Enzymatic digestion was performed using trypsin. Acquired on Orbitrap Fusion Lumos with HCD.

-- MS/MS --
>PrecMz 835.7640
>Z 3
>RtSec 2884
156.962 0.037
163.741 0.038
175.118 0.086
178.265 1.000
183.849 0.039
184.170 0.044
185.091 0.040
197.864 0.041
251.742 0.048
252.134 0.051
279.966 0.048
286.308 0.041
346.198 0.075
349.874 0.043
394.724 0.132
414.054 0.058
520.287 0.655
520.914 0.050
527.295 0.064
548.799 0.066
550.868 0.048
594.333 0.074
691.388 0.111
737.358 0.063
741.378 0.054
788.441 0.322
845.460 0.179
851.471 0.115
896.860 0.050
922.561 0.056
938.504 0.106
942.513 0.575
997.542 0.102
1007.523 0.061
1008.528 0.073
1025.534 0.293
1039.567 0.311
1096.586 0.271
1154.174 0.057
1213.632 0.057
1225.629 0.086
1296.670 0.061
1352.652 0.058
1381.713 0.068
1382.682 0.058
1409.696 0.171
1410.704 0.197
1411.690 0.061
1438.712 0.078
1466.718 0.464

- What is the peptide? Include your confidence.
  AADRLPNLSSPSAEGPPGPPPGPAPR (99%)

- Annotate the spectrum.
  m/z 175.118: y1
m/z 185.091: internal SP
m/z 252.134: internal GPP
m/z 346.198: y7²⁺
m/z 394.724: y8²⁺
m/z 520.287: y11²⁺
m/z 527.295: b5
m/z 548.799: y12²⁺
m/z 594.333: y6
m/z 691.388: y7
m/z 788.441: y8
m/z 845.460: y9
m/z 851.471: b8
m/z 938.504: b9
m/z 942.513: y10
m/z 997.542: a10
m/z 1007.523: b10-H2O
m/z 1008.528: b10-H2O iso1
m/z 1025.534: b10
m/z 1039.567: y11
m/z 1096.586: y12
m/z 1225.629: y13
m/z 1296.670: y14
m/z 1381.713: a14
m/z 1409.696: b14
m/z 1410.704: b14 iso1
m/z 1466.718: b15